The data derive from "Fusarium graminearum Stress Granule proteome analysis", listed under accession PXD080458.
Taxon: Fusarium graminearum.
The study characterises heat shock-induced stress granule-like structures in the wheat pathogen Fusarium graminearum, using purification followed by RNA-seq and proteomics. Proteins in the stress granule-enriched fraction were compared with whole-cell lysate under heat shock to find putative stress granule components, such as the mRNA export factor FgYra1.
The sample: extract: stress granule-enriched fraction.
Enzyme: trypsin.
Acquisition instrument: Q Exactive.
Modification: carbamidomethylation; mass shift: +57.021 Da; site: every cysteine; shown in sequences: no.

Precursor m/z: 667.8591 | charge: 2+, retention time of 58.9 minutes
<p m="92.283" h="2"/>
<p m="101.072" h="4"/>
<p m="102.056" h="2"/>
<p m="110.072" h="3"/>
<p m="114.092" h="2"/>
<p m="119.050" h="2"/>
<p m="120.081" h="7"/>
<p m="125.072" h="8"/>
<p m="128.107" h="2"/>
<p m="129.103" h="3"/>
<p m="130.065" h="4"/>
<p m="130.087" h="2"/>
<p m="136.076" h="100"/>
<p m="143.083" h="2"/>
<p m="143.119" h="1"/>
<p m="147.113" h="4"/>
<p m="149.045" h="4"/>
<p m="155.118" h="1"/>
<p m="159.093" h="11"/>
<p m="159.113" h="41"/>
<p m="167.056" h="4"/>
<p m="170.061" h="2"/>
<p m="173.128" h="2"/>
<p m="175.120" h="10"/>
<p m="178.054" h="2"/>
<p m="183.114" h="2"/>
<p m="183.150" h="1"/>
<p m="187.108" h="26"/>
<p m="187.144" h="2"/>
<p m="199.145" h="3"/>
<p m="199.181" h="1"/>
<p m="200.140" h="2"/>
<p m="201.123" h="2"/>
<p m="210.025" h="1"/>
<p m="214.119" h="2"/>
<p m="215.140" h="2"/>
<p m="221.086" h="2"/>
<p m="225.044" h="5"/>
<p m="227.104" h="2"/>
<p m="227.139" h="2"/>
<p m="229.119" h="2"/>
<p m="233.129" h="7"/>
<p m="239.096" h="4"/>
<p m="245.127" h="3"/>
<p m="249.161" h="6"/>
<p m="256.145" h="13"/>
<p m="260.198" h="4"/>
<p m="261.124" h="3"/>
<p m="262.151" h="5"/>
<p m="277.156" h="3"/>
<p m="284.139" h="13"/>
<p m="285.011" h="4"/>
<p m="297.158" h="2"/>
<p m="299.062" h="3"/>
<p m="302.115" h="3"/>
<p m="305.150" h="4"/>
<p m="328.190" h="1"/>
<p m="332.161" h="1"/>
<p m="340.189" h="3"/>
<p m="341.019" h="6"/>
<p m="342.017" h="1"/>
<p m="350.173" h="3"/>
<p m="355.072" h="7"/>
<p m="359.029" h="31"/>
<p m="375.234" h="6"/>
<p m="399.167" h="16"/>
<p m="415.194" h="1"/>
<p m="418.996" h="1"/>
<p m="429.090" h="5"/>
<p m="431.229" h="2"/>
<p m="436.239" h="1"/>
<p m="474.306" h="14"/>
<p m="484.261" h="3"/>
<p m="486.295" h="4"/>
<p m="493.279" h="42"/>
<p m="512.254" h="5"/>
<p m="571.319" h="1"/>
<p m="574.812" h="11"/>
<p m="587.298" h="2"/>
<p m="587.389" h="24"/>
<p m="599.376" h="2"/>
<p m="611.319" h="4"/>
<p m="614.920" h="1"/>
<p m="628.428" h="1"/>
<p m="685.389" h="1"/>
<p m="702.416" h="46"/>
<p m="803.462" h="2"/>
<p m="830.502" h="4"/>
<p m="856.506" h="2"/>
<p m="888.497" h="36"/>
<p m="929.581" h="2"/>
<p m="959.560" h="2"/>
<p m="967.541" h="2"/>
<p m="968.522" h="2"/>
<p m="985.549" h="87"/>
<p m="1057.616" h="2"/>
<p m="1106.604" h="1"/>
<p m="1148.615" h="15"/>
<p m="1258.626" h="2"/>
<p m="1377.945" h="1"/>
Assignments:
ion	m/z
y1+	175.120
y2+	262.151
y3+	375.234
y4+	474.306
y5+	587.389
y6+	702.416
y7+	888.497
y8+	985.549
y8++	493.279
y9+	1148.615
y9++	574.812
b2+	187.108
b3+	350.173
y2-NH3+	245.127
y6-NH3+	685.389
y7-NH3++	436.239
y8-H2O+	967.541
y8-NH3+	968.522
b3-H2O+	332.161
a2+	159.113
int(IS-CO)	173.128
int(IS-H2O)	183.114
int(IS)	201.123
int(DI)	229.119
int(YP-CO)	233.129
int(PW-CO)	256.145
int(YP)	261.124
int(PW)	284.139
int(WD)	302.115
int(DIV)	328.190
int(PWD)	399.167
int(PWDI)	512.254
int(PWDIV)	611.319
immonium Y	136.076
immonium W	159.093
Best match: SVYPWDIVISR
Confidence in the match: very strong
Other candidates: n/a
Mods: none
Calculated monoisotopic mass: 1333.7030 Da
Error: +0.5 ppm
Intensity explained: 73%
Protein match: Eukaryotic translation initiation factor 3 subunit D (FUG_LOCUS580590, A0A4E9ERG9)
Taxon: Gibberella zeae
Measured neutral mass: 1333.704 Da